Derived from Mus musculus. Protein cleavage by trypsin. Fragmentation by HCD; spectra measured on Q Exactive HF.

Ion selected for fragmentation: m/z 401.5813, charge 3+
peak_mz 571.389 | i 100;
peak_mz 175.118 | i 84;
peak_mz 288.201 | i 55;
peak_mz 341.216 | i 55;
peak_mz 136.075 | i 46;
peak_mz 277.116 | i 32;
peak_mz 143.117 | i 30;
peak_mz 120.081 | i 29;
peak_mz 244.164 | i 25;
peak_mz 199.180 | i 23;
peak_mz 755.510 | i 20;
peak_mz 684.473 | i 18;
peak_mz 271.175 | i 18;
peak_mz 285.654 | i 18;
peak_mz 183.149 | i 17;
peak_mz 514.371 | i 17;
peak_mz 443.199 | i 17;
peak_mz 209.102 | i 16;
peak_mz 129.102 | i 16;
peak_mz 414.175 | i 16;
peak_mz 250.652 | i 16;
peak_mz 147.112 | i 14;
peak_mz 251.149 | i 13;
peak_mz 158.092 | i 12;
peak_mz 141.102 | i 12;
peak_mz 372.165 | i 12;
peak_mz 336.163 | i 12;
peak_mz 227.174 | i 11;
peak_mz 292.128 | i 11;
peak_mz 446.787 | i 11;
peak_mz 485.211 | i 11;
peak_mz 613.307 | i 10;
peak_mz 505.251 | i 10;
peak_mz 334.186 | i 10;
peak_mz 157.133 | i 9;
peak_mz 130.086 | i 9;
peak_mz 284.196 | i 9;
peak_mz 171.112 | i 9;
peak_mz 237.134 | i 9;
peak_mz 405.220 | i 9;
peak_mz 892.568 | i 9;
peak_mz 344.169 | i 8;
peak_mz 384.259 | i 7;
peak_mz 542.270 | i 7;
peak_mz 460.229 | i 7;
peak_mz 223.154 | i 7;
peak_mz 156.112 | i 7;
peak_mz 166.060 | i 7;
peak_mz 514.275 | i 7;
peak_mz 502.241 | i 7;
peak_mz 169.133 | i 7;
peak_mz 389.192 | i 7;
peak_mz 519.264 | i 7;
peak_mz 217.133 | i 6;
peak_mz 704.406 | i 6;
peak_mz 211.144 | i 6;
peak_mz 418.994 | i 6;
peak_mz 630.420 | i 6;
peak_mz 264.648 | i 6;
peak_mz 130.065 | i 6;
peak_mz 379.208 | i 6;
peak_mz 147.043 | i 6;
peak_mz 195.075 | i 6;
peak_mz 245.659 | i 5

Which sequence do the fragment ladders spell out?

The precursor ion at m/z 401.5813 carries charge 3+, so its neutral mass is 1201.722 Da.

Stepping through the y ions from the C-terminus, beginning from water plus a proton (19.018):
y1 175.118: +156.100 = R
y2 288.201: +113.083 = L/I
y4 514.371: +226.170 = tentatively L/I + L/I
y5 571.389: +57.018 = G
y6 684.473: +113.084 = L/I
y7 755.510: +71.037 = A
y8 892.568: +137.058 = H
Step from the final y ion to the whole peptide (MH+): 310.16 = a gap of unknown composition

Putting the steps together: <gap 310.16>HALG<gap 226.170>LR. This is not a full sequence. L stands for leucine or isoleucine, which have the same mass.

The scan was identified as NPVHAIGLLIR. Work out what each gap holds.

310.16 Da is NPV, whose residues add up to 310.164.
226.170 Da is LL, whose residues add up to 226.168.
Total: 1201.730 Da calculated, 1201.722 Da from the precursor.

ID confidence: 99%
Interpreted peaks: 158.092 y1-NH3+, 175.118 y1+, 195.075 b2-NH3+, 271.175 y2-NH3+, 284.196 internal-IGL, 288.201 y2+, 334.186 internal-PVH, 379.208 internal-HAIG, 384.259 y3-NH3+, 405.220 internal-PVHA, 446.787 y8++, 502.241 b5-NH3+, 514.371 y4+, 519.264 b5+, 571.389 y5+, 684.473 y6+, 755.510 y7+, 892.568 y8+